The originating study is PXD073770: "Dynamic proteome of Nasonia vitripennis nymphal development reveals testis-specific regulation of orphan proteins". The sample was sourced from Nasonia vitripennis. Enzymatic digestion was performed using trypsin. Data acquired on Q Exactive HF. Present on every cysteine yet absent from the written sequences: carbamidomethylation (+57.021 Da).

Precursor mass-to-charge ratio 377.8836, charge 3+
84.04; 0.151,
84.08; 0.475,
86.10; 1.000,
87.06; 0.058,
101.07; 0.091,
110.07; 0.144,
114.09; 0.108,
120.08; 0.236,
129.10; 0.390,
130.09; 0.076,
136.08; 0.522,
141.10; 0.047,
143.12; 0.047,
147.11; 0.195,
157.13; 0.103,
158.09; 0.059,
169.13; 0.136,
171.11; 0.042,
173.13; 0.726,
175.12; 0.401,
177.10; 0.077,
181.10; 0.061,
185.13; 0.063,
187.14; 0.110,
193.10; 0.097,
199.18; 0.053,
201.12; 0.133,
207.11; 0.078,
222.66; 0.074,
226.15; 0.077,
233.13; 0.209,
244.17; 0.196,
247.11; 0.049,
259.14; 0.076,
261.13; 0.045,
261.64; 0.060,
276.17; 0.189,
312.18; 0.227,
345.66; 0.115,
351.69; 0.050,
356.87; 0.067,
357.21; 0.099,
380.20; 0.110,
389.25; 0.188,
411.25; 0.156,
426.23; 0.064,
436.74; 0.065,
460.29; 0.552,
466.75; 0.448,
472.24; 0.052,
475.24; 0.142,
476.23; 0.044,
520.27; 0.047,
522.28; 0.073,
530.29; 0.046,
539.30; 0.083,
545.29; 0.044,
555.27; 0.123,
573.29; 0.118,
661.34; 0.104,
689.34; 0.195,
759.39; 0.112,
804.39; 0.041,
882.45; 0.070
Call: KLDDTVAITR
Conf.: confident, 99%
Molecular formula: C48H86N14O17
Calculated monoisotopic mass: 1130.6295 Da
Precursor mass error: -0.5 ppm
Explained intensity: 33%
Bonds covered: 7 of 9
Measured neutral mass: 1130.629 Da
Residues whose order the peaks leave open: K1-D3
Fragment ions:
y1 +R	175.12
y2 +T	276.17
y3 +I	389.25
y4 +A	460.29
b3 +KLD	357.21
b4 +D	472.24
b5 +T	573.29
y1-NH3	158.09
y2-NH3	259.14
b5-H2O	555.27
a5	545.29
K-NH3 immonium	84.08
L/I immonium	86.10